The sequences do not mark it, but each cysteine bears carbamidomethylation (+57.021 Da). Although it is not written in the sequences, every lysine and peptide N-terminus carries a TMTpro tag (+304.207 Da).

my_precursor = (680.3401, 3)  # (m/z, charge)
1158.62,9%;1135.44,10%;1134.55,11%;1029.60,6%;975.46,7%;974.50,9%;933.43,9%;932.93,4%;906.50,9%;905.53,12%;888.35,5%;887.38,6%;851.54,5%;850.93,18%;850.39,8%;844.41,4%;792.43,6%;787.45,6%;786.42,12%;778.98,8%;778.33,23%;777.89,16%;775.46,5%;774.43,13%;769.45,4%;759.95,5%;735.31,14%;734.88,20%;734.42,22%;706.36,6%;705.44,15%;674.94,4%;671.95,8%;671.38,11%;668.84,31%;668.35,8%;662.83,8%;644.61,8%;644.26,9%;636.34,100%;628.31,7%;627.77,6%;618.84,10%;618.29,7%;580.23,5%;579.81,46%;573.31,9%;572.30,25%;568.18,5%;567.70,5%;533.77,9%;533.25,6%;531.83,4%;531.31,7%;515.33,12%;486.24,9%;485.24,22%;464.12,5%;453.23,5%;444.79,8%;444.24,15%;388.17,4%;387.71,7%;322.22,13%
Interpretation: TEAVSICSTDVSYFR, probability 99%
Elemental formula: C82[13C]7H140N20[15N]2O30S; Error: -0.8 ppm; Matched intensity: 39%; From protein: Starvation sensing protein RspB (KY5_0710, A0A291Q2J5); Organism: Streptomyces formicae; Order not shown by the fragments: T1-V4
Peak identities:
322.22	y2
444.24	y7^2
485.24	y3
486.24	y3 isotope
533.77	b7^2
572.30	y4
573.31	y4 isotope
671.38	y5
705.44	b4
706.36	b4 isotope
734.42	b11^2
774.43	b5-H2O
775.46	b5-H2O isotope
778.33	b12^2
786.42	y6
787.45	y6 isotope
792.43	b5
850.39	b13-H2O^2
887.38	y7
905.53	b6
933.43	b14^2
974.50	y8
975.46	y8 isotope
1134.55	y9
1135.44	y9 isotope

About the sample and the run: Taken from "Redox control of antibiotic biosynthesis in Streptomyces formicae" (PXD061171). Sample species: Streptomyces formicae. Sample conditions: material: whole-cell biomass; medium: SFM agar; time: 5 days growth. Peptides were produced with trypsin as the protease. MS2 spectra: CID, acquired on Orbitrap Eclipse. Expect fragment mass errors of up to 0.5 m/z.